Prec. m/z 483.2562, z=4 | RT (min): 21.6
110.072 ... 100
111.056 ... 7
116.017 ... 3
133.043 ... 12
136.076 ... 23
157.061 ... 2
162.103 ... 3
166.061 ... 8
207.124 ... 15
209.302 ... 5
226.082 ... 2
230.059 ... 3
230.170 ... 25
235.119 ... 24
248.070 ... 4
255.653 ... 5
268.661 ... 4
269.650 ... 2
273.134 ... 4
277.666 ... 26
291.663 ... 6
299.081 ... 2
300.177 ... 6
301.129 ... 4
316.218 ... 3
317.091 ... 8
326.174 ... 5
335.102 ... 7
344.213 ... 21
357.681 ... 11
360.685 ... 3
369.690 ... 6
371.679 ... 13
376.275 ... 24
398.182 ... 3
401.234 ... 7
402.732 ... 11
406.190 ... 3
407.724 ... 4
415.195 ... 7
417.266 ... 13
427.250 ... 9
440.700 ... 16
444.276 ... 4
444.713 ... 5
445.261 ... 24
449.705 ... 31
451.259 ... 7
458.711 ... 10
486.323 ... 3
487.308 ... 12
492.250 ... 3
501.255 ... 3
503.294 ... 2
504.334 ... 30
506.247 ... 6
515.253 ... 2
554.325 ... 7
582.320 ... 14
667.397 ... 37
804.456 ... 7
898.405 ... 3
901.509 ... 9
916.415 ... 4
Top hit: (tmt)-NTHC(cam)SSLPHYQK(tmt)
Confidence: 0.99
Modifications: a TMT 6/10/11-plex tag on the N-terminus, carbamidomethylation on C4 and a TMT 6/10/11-plex tag on K12
Error: +1.3 ppm
Protein's organism: Homo sapiens
Order not fixed by the main ion series: none
Marked peaks:
110.072	imm. H
133.043	imm. C(cam)
136.076	imm. Y
207.124	PH-CO internal
230.059	C(cam)S-H2O internal
230.170	intact tag
235.119	PH internal
248.070	C(cam)S internal
273.134	HY-CO internal
291.663	b3++
301.129	HY internal
316.218	a1
317.091	C(cam)SS-H2O internal
335.102	C(cam)SS internal
344.213	b1
371.679	b4++
376.275	y1
398.182	PHY internal
402.732	y4++
406.190	b5-H2O++
415.195	b5++
417.266	a2
427.250	b2-H2O
445.261	b2
449.705	b6-H2O++
451.259	y5++
458.711	b6++
486.323	y2-H2O
487.308	y2-NH3
504.334	y2
506.247	b7-H2O++
515.253	b7++
554.325	a3
582.320	b3
667.397	y3
804.456	y4
898.405	b6-H2O
901.509	y5
916.415	b6

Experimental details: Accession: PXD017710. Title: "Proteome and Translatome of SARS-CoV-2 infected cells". The biological source of the sample is Homo sapiens. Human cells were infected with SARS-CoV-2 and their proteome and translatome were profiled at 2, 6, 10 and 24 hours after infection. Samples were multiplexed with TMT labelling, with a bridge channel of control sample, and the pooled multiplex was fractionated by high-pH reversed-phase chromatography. The sample: run type: fraction series; material: cells; fraction: 8. The proteins were cleaved with trypsin. Precursors were fragmented using HCD; instrument: Q Exactive HF.